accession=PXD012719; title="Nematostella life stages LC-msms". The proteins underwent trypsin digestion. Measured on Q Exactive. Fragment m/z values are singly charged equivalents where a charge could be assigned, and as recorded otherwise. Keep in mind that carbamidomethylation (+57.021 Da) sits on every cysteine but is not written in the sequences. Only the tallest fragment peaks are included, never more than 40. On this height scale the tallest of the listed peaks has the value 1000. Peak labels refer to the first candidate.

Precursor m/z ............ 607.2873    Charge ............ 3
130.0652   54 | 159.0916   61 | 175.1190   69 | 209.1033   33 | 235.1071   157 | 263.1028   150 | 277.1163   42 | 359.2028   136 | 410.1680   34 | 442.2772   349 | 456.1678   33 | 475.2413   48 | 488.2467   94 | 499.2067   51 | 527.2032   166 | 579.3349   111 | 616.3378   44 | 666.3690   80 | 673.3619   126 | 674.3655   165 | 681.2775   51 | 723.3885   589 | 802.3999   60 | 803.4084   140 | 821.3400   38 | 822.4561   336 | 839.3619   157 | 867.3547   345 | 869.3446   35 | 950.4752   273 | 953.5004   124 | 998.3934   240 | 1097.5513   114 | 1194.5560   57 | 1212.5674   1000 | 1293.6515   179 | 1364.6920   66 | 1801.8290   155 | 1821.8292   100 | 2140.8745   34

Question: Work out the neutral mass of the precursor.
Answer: M = (m/z − 1.00728) × 3 = 1818.840 Da.

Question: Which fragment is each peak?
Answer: y1 +R 175.1190, y4 +PGL 442.2772, y5 +H 579.3349, y6 +S 666.3690, y7 +G 723.3885, y8 +V 822.4561, y9 +M 953.5004, y12 +PGW 1293.6515, y13 +A 1364.6920, b4 456.1678, b5 +A 527.2032, b7 +PG 681.2775, b8 +W 867.3547, b9 +M 998.3934, a5 499.2067, a8 839.3619, internal HA 209.1033, W immonium 159.0916

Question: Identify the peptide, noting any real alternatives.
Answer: CGTHAPGWMVGSHPGLR (confident, 99%)

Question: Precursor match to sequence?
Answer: The theoretical value, m/z 607.2875, yields a relative error of -0.3 ppm.

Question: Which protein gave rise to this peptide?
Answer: Cadherin domain-containing protein (NEMVEDRAFT_v1g207195, A7S5P0), residues 230 to 246 (not unique: other genes encoding it, 1).